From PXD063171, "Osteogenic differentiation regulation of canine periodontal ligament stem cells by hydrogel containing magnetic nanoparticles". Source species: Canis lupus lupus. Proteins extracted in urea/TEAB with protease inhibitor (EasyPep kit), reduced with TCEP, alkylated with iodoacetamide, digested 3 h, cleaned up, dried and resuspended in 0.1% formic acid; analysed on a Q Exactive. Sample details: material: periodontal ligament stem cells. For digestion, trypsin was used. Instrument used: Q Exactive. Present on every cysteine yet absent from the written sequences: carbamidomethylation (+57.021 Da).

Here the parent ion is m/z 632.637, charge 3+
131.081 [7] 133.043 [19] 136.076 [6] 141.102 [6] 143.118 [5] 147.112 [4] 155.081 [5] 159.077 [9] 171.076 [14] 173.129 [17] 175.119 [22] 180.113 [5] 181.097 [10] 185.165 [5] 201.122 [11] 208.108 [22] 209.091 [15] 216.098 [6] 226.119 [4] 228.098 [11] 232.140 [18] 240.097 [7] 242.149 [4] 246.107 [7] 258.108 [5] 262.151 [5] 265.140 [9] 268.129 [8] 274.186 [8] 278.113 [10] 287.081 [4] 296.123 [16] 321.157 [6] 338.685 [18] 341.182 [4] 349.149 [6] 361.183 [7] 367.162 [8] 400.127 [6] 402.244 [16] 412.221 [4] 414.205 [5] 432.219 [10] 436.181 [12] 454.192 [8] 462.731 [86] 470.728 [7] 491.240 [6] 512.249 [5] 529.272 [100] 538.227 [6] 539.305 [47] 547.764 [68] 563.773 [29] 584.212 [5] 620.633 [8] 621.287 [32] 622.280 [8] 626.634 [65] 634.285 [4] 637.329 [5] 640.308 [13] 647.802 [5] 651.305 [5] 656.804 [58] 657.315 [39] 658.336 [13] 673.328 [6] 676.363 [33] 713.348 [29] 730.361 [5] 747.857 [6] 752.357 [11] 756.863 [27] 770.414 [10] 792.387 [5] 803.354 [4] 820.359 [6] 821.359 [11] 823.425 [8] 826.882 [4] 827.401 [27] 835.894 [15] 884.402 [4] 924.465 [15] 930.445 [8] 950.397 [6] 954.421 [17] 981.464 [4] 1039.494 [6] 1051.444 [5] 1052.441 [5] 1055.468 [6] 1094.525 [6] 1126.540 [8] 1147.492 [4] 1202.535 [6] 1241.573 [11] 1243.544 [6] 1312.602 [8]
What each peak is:
y(1) 175.119
y(2) 274.186
y(3) 402.244
y(4) 539.305
y(5) 676.363
y(5) 2+ 338.685
y(6) 823.425
y(6) 2+ 412.221
y(8) 1039.494
y(9) 1126.540
y(9) 2+ 563.773
y(10) 1241.573
y(10) 2+ 621.287
y(11) 1312.602
y(11) 2+ 656.804
y(12) 2+ 713.348
y(13) 2+ 756.863
y(14) 2+ 792.387
y(15) 2+ 835.894
b(2) 226.119
y(11)-H2O 2+ 647.802
y(13)-H2O 2+ 747.857
y(15)-H2O 2+ 826.882
b(2)-H2O 208.108
b(2)-NH3 209.091
b(3)-NH3 296.123
b(4)-NH3 367.162
b(5)-NH3 454.192
b(7)-H2O 637.329
b(8)-H2O 752.357
b(10)-H2O 954.421
b(11)-H2O 1055.468
b(12)-H2O 1202.535
b(15)-NH3 2+ 803.354
p-H2O 3+ 626.634
int SA-CO 131.081
int SA 159.077
int SL-CO 173.129
int SL 201.122
int SAS-H2O 228.098
int SAS 246.107
Rank 1: QPSASLADSDTFHHQVR (0.99)
Elemental formula: C80H122N26O28; Bonds covered: 14 of 16; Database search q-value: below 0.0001; From protein: Emerin (EMD, A0A8P0TKG1); Position in protein: 239-255; Protein's organism: Canis lupus; Measured neutral mass: 1894.889 Da; Order not shown by the fragments: Q1-P2, D10-T11
Likely co-fragmented peptide: EQCTTGAGCCLQPAEGR/3 at m/z 632.26, with y(2) 232.140, b(2) 258.108, y(3) 361.183, y(4) 432.219, y(5) 529.272, y(7) 770.414, y(8) 930.445, y(10) 1147.492